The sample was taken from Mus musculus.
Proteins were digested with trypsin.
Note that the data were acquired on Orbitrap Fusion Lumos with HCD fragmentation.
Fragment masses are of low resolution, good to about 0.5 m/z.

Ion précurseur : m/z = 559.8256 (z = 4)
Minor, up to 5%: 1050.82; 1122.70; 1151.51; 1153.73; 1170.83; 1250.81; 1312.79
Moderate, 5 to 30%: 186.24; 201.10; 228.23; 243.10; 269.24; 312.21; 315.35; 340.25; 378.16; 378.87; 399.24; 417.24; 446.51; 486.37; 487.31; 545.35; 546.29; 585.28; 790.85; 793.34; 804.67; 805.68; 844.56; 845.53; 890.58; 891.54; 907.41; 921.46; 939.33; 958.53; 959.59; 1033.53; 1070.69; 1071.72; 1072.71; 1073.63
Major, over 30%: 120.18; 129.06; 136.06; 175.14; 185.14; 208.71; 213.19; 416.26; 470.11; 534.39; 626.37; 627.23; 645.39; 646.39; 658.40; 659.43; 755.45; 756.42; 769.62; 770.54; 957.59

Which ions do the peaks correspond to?
y1 +R = 175.14, y3 +KL = 416.26, y3 2+ = 208.71, y4 +E = 545.35, y5 +L = 658.40, y7 +EG = 844.56, y8 +L = 957.59, y9 +I = 1070.69, y11 +NK = 1312.79, y13 2+ +PQ = 769.62, y16 2+ +GNA = 890.58, y17 2+ +P = 939.33, y17 3+ = 626.37, b2 +VL = 213.19, b9-NH3 = 907.41, a2 = 185.14, a5 = 486.37, immonium F = 120.18, y3 13C = 417.24, y5 13C = 659.43, y8 13C = 958.53, y9 13C = 1071.72

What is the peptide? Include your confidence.
1) VLFPGNAPQNKILEGLEKLR: firm, 99%

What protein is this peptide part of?
Microtubule-associated protein 1A (Map1a, Q9QYR6), residues 265 to 284.